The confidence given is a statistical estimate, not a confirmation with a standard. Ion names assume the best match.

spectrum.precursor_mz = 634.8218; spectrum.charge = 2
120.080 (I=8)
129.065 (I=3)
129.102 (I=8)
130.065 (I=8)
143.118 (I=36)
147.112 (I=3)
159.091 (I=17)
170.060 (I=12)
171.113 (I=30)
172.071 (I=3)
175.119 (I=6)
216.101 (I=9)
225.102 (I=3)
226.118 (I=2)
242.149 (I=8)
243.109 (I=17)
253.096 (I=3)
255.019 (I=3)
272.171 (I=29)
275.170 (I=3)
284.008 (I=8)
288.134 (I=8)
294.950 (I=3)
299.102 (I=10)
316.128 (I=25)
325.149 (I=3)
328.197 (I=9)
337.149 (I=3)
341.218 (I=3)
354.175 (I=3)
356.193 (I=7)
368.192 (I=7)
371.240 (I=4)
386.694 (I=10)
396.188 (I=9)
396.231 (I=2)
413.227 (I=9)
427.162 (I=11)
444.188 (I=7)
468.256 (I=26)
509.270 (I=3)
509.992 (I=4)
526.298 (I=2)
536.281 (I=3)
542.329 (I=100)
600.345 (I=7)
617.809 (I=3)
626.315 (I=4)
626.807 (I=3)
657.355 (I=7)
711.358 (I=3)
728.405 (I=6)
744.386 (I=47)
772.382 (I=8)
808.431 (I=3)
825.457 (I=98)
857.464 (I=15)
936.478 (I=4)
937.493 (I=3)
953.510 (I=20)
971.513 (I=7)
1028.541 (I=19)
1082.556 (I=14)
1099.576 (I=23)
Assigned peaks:
m/z 175.119: y1
m/z 272.171: y2
m/z 371.240: y3
m/z 600.345: y5
m/z 728.405: y6
m/z 825.457: y7
m/z 413.227: y7++
m/z 953.510: y8
m/z 1082.556: y9
m/z 316.128: b2
m/z 444.188: b3
m/z 356.193: y6-NH3++
m/z 808.431: y7-NH3
m/z 936.478: y8-NH3
m/z 468.256: y8-H2O++
m/z 427.162: b3-NH3
m/z 288.134: a2
m/z 626.315: parent-NH3++
m/z 354.175: int. QPQ
m/z 159.091: Imm-W
Call: WEQPQQTVPR (confidence 99%)
Formula: C56H85N17O17; Calculated mass: 1267.6309 Da; Precursor mass error: -1.5 ppm; Bonds covered: 8 of 9; From protein: Odontogenic ameloblast-associated protein (ODAM, A1E959); Protein positions: 154-163; Species: Homo sapiens; Neutral mass: 1267.629 Da

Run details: Source organism: Homo sapiens. Fragmentation was carried out by HCD.